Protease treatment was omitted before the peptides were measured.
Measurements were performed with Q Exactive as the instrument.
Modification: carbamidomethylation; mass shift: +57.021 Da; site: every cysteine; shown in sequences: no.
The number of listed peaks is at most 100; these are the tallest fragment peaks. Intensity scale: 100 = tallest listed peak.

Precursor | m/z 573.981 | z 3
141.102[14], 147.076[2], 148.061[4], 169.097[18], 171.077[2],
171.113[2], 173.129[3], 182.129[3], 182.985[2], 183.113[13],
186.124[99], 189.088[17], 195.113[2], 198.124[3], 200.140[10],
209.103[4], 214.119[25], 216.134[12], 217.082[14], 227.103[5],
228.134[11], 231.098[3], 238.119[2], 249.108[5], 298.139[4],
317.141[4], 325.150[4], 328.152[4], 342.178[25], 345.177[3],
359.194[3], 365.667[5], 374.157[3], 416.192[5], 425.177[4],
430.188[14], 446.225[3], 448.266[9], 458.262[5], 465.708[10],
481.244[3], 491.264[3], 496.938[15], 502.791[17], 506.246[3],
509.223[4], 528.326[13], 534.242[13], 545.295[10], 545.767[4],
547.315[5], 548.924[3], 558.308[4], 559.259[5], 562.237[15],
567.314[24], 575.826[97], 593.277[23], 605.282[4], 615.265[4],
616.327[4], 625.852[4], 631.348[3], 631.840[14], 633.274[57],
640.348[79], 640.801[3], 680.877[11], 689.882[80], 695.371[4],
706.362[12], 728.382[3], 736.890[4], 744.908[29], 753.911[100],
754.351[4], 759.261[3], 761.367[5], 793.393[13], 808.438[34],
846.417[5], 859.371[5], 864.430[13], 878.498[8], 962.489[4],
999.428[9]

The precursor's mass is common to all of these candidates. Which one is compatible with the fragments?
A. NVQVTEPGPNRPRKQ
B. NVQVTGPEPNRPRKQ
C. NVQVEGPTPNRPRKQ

Option C. Matched fragment ions of the b and y series: 8 for A, 8 for B and 10 for C.

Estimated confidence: very strong
Ions assigned: 147.076 y1 | 186.124 a2 | 200.140 int VQ-CO | 214.119 b2 | 228.134 int VQ | 325.150 b3-NH3 | 342.178 b3 | 448.266 y7++ | 528.326 y4 | 547.315 y9++ | 567.314 y10-NH3++ | 575.826 y10++ | 631.348 y11-H2O++ | 631.840 y11-NH3++ | 640.348 y11++ | 680.877 y12-H2O++ | 689.882 y12++ | 744.908 y13-H2O++ | 753.911 y13++ | 878.498 y7-NH3